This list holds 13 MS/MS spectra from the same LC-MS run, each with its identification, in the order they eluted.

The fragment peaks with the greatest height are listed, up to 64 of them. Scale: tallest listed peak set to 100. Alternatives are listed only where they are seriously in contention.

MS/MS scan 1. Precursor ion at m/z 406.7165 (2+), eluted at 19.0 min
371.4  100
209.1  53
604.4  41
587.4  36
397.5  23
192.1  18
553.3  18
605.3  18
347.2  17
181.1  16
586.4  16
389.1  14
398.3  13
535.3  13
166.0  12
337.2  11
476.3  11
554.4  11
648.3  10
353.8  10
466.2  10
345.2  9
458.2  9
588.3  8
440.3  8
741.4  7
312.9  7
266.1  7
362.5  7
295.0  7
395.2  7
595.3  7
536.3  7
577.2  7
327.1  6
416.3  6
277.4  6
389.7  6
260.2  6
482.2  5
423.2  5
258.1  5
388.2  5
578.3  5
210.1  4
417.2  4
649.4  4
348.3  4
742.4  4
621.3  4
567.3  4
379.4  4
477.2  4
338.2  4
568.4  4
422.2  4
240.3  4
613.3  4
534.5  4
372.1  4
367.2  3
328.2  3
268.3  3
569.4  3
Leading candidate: AHQESLK
ID confidence: 99%
Precursor error: -0.5 ppm
Share of listed intensity explained: 60%
Backbone bonds with an ion: 5 of 6
Residues whose order the peaks leave open: L6-K7
Labelled peaks: 260.2 [y2], 347.2 [y3], 476.3 [y4], 604.4 [y5], 741.4 [y6], 371.4 [y6^2], 209.1 [b2], 337.2 [b3], 466.2 [b4], 553.3 [b5], 586.4 [y5-H2O], 587.4 [y5-NH3], 192.1 [b2-NH3], 535.3 [b5-H2O], 648.3 [b6-H2O], 181.1 [a2], 477.2 [y4 13C], 588.3 [y5-NH3 13C], 605.3 [y5 13C], 742.4 [y6 13C]

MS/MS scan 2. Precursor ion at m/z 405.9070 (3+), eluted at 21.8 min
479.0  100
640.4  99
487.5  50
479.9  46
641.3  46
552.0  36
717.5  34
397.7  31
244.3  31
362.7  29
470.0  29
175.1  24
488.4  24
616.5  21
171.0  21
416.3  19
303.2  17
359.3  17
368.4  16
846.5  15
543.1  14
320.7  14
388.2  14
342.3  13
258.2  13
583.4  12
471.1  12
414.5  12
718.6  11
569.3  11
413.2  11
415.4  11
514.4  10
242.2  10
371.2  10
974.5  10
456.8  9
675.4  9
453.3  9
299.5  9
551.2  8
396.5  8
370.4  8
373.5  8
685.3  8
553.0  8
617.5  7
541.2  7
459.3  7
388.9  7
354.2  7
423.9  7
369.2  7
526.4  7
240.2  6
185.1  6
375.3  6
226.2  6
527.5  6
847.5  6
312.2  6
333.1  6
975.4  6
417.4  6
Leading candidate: LKQETEALKR
ID confidence: 99%
Precursor error: +0.7 ppm
Share of listed intensity explained: 33%
Backbone bonds with an ion: 9 of 9
Residues whose order the peaks leave open: none
Labelled peaks: 175.1 [y1], 303.2 [y2], 416.3 [y3], 244.3 [y4^2], 616.5 [y5], 717.5 [y6], 359.3 [y6^2], 846.5 [y7], 423.9 [y7^2], 974.5 [y8], 552.0 [y9^2], 368.4 [y9^3], 242.2 [b2], 370.4 [b3], 583.4 [b5-NH3], 487.5 [y4 or y8^2], 417.4 [y3 13C], 617.5 [y5 13C], 718.6 [y6 13C], 847.5 [y7 13C], 975.4 [y8 13C]

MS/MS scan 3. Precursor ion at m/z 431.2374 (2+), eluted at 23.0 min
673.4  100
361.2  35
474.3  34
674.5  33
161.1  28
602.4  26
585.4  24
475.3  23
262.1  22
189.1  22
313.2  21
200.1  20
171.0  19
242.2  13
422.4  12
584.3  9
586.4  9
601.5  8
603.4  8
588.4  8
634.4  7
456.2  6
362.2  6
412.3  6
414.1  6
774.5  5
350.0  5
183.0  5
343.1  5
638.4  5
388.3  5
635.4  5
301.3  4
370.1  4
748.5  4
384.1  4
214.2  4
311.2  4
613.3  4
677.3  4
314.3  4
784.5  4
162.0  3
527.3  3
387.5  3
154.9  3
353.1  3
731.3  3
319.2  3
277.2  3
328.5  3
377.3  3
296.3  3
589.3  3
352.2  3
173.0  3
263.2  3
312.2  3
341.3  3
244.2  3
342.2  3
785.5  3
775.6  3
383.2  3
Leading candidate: STAQIVDK
ID confidence: 99%
Precursor error: -0.1 ppm
Share of listed intensity explained: 65%
Backbone bonds with an ion: 6 of 7
Residues whose order the peaks leave open: D7-K8
Labelled peaks: 262.1 [y2], 361.2 [y3], 474.3 [y4], 602.4 [y5], 673.4 [y6], 774.5 [y7], 189.1 [b2], 244.2 [y2-H2O], 456.2 [y4-H2O], 584.3 [y5-H2O], 585.4 [y5-NH3], 171.0 [b2-H2O], 242.2 [b3-H2O], 161.1 [a2], 422.4 [prec-H2O^2], 362.2 [y3 13C], 586.4 [y5-NH3 13C], 603.4 [y5 13C], 674.5 [y6 13C], 775.6 [y7 13C]

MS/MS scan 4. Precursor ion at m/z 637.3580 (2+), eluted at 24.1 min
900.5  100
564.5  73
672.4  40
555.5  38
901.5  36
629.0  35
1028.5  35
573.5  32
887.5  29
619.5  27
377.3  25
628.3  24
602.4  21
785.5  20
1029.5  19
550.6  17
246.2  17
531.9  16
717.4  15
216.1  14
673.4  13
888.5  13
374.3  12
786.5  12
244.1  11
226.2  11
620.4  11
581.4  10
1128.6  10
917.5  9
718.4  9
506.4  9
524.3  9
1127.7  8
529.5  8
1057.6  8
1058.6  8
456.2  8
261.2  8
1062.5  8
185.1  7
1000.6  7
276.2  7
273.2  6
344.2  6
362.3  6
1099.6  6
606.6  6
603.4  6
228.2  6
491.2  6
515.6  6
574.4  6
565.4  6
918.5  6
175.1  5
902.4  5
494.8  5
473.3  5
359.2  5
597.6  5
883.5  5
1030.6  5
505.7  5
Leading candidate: RAVETDLDKVK
ID confidence: 99%
Precursor error: -1.8 ppm
Share of listed intensity explained: 48%
Backbone bonds with an ion: 7 of 10
Residues whose order the peaks leave open: R1-E4
Labelled peaks: 246.2 [y2], 374.3 [y3], 602.4 [y5], 717.4 [y6], 359.2 [y6^2], 456.2 [b4], 672.4 [b6], 785.5 [b7], 900.5 [b8], 1028.5 [b9], 1127.7 [b10], 564.5 [b10^2], 883.5 [b8-NH3], 1000.6 [a9], 628.3 [prec-H2O^2], 603.4 [y5 13C], 673.4 [b6 13C], 718.4 [y6 13C], 786.5 [b7 13C], 901.5 [b8 13C]

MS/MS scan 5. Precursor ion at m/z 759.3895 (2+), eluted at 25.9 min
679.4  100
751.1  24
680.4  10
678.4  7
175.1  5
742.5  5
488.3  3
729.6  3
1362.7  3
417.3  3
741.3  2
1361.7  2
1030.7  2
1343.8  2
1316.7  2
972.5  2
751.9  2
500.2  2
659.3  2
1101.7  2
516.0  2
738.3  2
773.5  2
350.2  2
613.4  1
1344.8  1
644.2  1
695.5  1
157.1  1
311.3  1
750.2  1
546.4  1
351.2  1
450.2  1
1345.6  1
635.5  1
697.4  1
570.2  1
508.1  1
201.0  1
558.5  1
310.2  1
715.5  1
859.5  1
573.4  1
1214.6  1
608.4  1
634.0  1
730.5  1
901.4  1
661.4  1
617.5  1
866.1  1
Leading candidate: RMEEINKELAER
ID confidence: 99%
Precursor error: -1.5 ppm
Share of listed intensity explained: 8%
Backbone bonds with an ion: 5 of 11
Residues whose order the peaks leave open: M2-E3, I5-E8, L9-E11
Labelled peaks: 175.1 [y1], 488.3 [y4], 972.5 [y8], 1361.7 [y11], 417.3 [b3], 1030.7 [b8]

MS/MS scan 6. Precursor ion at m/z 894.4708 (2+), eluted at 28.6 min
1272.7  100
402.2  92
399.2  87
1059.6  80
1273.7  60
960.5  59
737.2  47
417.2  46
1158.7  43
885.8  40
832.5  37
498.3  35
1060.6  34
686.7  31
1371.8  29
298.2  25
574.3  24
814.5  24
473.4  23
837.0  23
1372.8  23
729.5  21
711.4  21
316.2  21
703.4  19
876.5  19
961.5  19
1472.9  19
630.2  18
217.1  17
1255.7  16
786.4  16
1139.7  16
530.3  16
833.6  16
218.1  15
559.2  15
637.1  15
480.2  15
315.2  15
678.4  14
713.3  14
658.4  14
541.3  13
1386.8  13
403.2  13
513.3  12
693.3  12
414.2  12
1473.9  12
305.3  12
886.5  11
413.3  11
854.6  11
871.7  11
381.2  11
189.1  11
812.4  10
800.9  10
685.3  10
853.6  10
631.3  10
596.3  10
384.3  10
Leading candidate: DTVTVNVVKEETAPSAK
ID confidence: 99%
Precursor error: -2.4 ppm
Share of listed intensity explained: 80%
Backbone bonds with an ion: 14 of 16
Residues whose order the peaks leave open: S15-K17
Labelled peaks: 305.3 [y3], 402.2 [y4], 473.4 [y5], 574.3 [y6], 703.4 [y7], 832.5 [y8], 960.5 [y9], 1059.6 [y10], 530.3 [y10^2], 1158.7 [y11], 1272.7 [y12], 637.1 [y12^2], 1371.8 [y13], 686.7 [y13^2], 1472.9 [y14], 737.2 [y14^2], 837.0 [y16^2], 217.1 [b2], 316.2 [b3], 417.2 [b4], 630.2 [b6], 729.5 [b7], 658.4 [b12^2], 1386.8 [b13], 384.3 [y4-H2O], 1255.7 [y12-NH3], 298.2 [b3-H2O], 399.2 [b4-H2O], 498.3 [b5-H2O], 711.4 [b7-H2O], 189.1 [a2], 885.8 [prec-H2O^2], 403.2 [y4 13C], 631.3 [b6 13C], 833.6 [y8 13C], 961.5 [y9 13C], 1060.6 [y10 13C], 1273.7 [y12 13C], 1372.8 [y13 13C], 1473.9 [y14 13C]

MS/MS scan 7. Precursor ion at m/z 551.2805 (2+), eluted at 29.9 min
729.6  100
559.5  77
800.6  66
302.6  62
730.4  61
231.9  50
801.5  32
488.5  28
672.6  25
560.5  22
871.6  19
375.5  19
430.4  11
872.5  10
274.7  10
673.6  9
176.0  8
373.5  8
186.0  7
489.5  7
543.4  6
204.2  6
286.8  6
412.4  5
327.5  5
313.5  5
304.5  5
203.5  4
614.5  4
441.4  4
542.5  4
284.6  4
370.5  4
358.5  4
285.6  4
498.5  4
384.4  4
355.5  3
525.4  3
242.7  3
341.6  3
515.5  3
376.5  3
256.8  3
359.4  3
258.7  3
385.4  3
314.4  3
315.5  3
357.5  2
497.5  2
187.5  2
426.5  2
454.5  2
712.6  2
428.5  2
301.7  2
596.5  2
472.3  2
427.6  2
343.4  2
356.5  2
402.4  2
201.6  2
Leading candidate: DDAAGLAIAER
ID confidence: 99%
Precursor error: +0.2 ppm
Share of listed intensity explained: 68%
Backbone bonds with an ion: 8 of 10
Residues whose order the peaks leave open: E10-R11
Labelled peaks: 304.5 [y2], 375.5 [y3], 488.5 [y4], 559.5 [y5], 672.6 [y6], 729.6 [y7], 800.6 [y8], 871.6 [y9], 373.5 [b4], 430.4 [b5], 543.4 [b6], 614.5 [b7], 712.6 [y7-NH3], 412.4 [b5-H2O], 525.4 [b6-H2O], 596.5 [b7-H2O], 376.5 [y3 13C], 489.5 [y4 13C], 560.5 [y5 13C], 673.6 [y6 13C], 730.4 [y7 13C], 801.5 [y8 13C], 872.5 [y9 13C]

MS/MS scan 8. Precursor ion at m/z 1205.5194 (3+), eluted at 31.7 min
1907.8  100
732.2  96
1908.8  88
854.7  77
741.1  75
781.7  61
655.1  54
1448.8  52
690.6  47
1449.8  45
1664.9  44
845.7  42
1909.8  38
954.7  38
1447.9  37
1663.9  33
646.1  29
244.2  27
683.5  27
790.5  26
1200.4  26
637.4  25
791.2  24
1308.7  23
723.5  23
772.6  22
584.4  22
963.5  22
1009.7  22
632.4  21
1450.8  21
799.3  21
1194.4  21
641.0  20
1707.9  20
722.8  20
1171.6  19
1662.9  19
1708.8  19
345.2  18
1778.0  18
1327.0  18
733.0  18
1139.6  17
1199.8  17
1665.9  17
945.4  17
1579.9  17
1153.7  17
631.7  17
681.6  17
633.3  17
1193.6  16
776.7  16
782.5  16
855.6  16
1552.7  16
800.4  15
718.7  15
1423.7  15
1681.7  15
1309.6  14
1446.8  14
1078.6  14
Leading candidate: EGLFHVENTGSHATVQPEEEDDDDYYYETPK
ID confidence: 99%
Precursor error: +2.3 ppm
Share of listed intensity explained: 53%
Backbone bonds with an ion: 17 of 30
Residues whose order the peaks leave open: E1-H5, E7-S11, H12-A13, P17-E18, Y27-E28, P30-K31
Labelled peaks: 244.2 [y2], 345.2 [y3], 637.4 [y5], 800.4 [y6], 963.5 [y7], 1078.6 [y8], 1193.6 [y9], 1423.7 [y11], 1552.7 [y12], 1681.7 [y13], 1907.8 [y15], 954.7 [y15^2], 584.4 [b5], 683.5 [b6], 1171.6 [b11], 690.6 [b13^2], 741.1 [b14^2], 1579.9 [b15], 790.5 [b15^2], 1707.9 [b16], 854.7 [b16^2], 1327.0 [b24^2], 781.7 [b15-H2O^2], 845.7 [b16-H2O^2], 655.1 [b12^2 or y10^2], 1308.7 [b12 or y10], 1199.8 [prec-H2O^3], 1708.8 [b16 13C], 1908.8 [y15 13C]

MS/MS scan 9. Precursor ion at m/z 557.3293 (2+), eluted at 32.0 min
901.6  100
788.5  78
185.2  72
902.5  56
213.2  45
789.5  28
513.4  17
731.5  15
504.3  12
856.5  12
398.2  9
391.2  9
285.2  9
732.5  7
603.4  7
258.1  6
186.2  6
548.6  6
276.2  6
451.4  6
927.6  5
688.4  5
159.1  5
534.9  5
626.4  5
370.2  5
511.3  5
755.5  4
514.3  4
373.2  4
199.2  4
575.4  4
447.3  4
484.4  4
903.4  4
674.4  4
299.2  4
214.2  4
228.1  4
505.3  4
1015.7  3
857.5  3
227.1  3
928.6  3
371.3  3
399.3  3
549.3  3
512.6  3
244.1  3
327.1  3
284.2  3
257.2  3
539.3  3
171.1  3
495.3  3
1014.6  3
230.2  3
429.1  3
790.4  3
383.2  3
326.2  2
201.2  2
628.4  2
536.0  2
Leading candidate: VIIGGAVIDEK
ID confidence: 99%
Precursor error: -0.1 ppm
Share of listed intensity explained: 69%
Backbone bonds with an ion: 9 of 10
Residues whose order the peaks leave open: E10-K11
Labelled peaks: 276.2 [y2], 391.2 [y3], 504.3 [y4], 603.4 [y5], 674.4 [y6], 731.5 [y7], 788.5 [y8], 901.6 [y9], 1014.6 [y10], 213.2 [b2], 326.2 [b3], 383.2 [b4], 511.3 [b6], 373.2 [y3-H2O], 185.2 [a2], 505.3 [y4 13C], 732.5 [y7 13C], 789.5 [y8 13C], 902.5 [y9 13C]

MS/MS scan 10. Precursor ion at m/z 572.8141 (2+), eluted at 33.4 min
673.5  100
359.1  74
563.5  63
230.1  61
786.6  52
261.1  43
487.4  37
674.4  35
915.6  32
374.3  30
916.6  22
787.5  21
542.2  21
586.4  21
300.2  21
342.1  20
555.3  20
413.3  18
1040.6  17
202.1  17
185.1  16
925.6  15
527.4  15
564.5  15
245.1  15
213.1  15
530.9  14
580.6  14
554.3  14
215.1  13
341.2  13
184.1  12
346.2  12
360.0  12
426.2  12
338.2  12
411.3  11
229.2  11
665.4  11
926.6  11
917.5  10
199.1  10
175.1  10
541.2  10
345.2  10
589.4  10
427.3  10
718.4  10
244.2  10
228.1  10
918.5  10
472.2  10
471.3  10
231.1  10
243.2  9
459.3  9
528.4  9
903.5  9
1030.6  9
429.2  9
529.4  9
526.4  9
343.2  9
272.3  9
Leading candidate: NDEISVLINK
ID confidence: 99%
Precursor error: +0.1 ppm
Share of listed intensity explained: 59%
Backbone bonds with an ion: 8 of 9
Residues whose order the peaks leave open: N9-K10
Labelled peaks: 261.1 [y2], 374.3 [y3], 487.4 [y4], 586.4 [y5], 673.5 [y6], 786.6 [y7], 915.6 [y8], 1030.6 [y9], 230.1 [b2], 359.1 [b3], 472.2 [b4], 243.2 [y2-H2O], 244.2 [y2-NH3], 213.1 [b2-NH3], 341.2 [b3-H2O], 342.1 [b3-NH3], 541.2 [b5-H2O], 202.1 [a2], 563.5 [prec-H2O^2], 360.0 [b3 13C], 674.4 [y6 13C], 787.5 [y7 13C], 916.6 [y8 13C]

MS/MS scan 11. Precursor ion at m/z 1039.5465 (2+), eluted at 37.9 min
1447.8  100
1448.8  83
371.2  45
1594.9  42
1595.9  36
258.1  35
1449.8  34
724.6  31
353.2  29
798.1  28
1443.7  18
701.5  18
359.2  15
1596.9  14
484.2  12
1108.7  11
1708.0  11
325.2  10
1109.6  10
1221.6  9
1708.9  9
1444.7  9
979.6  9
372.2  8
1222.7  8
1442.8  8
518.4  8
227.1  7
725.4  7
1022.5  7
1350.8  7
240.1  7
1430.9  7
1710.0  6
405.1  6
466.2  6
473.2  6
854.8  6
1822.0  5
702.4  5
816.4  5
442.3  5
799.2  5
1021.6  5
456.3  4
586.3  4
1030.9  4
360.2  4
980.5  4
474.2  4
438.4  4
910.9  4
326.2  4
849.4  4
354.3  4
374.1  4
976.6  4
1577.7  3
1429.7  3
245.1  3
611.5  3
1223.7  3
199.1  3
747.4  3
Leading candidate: EQIIFPEIEYDKVDALR
ID confidence: 99%
Precursor error: +2.5 ppm
Share of listed intensity explained: 73%
Backbone bonds with an ion: 11 of 16
Residues whose order the peaks leave open: E1-Q2, K12-D14, A15-R17
Labelled peaks: 359.2 [y3], 701.5 [y6], 816.4 [y7], 979.6 [y8], 1108.7 [y9], 1221.6 [y10], 611.5 [y10^2], 1350.8 [y11], 1447.8 [y12], 724.6 [y12^2], 1594.9 [y13], 798.1 [y13^2], 1708.0 [y14], 910.9 [y15^2], 258.1 [b2], 371.2 [b3], 484.2 [b4], 1429.7 [y12-H2O], 1577.7 [y13-NH3], 240.1 [b2-H2O], 353.2 [b3-H2O], 466.2 [b4-H2O], 360.2 [y3 13C], 372.2 [b3 13C], 702.4 [y6 13C], 980.5 [y8 13C], 1109.6 [y9 13C], 1222.7 [y10 13C], 1448.8 [y12 13C], 1595.9 [y13 13C], 1708.9 [y14 13C]

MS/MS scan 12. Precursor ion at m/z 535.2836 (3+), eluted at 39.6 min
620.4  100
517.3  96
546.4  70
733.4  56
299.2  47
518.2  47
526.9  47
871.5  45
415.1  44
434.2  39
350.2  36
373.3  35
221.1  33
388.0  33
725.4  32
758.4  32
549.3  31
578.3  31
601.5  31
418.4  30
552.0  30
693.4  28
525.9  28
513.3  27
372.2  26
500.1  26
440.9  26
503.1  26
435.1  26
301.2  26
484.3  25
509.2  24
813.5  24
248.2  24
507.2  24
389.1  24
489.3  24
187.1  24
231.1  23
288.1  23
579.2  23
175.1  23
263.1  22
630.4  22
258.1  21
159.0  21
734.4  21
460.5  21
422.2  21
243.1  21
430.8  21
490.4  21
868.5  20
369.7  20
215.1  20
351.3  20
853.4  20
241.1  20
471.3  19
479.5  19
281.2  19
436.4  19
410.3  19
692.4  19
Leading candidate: AGAAM[Oxidation]VIAGLIADGETK
ID confidence: 99%
Precursor error: +0.2 ppm
Share of listed intensity explained: 28%
Backbone bonds with an ion: 8 of 16
Residues whose order the peaks leave open: A1-V6, A8-G9, G14-E15, T16-K17
Labelled peaks: 248.2 [y2], 434.2 [y4], 549.3 [y5], 620.4 [y6], 733.4 [y7], 517.3 [b6], 630.4 [b7], 758.4 [b9], 871.5 [b10], 436.4 [b10^2], 231.1 [y2-NH3], 489.3 [a6], 734.4 [y7 13C]

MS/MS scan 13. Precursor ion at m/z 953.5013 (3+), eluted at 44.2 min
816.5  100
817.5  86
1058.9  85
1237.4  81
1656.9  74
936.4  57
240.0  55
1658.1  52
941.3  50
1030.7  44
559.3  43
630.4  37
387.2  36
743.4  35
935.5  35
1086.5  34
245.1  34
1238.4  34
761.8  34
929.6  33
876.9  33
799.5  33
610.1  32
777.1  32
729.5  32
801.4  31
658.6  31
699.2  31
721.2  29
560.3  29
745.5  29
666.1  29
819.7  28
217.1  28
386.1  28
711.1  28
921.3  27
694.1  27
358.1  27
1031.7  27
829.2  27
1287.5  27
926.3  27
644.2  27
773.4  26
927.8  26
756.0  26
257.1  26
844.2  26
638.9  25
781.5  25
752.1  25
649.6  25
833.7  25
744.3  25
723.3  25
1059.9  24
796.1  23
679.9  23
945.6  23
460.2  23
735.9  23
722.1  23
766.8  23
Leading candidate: [Acetyl]-SQQPFLPFSKPTIDEATISAVGDVLR
ID confidence: 90%
Precursor error: -1.4 ppm
Share of listed intensity explained: 41%
Backbone bonds with an ion: 12 of 25
Residues whose order the peaks leave open: S1-Q3, P4-F5, P7-F8, S9-K10, P11-A16, G22-D23, V24-R26
Labelled peaks: 387.2 [y3], 559.3 [y5], 658.6 [y6], 729.5 [y7], 816.5 [y8], 929.6 [y9], 1030.7 [y10], 1656.9 [y16], 829.2 [y16^2], 936.4 [y18^2], 1058.9 [y20^2], 1237.4 [y23^2], 386.1 [b3], 630.4 [b5], 743.4 [b6], 721.2 [y14-H2O^2], 927.8 [y18-H2O^2], 358.1 [a3], 1031.7 [y10 13C], 1658.1 [y16 13C]

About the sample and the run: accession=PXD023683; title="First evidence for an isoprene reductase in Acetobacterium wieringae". Peptides were generated by digestion with trypsin. Run on Orbitrap Fusion Lumos, fragmented with HCD. Low-resolution MS/MS; allow 0.5 m/z on fragment masses.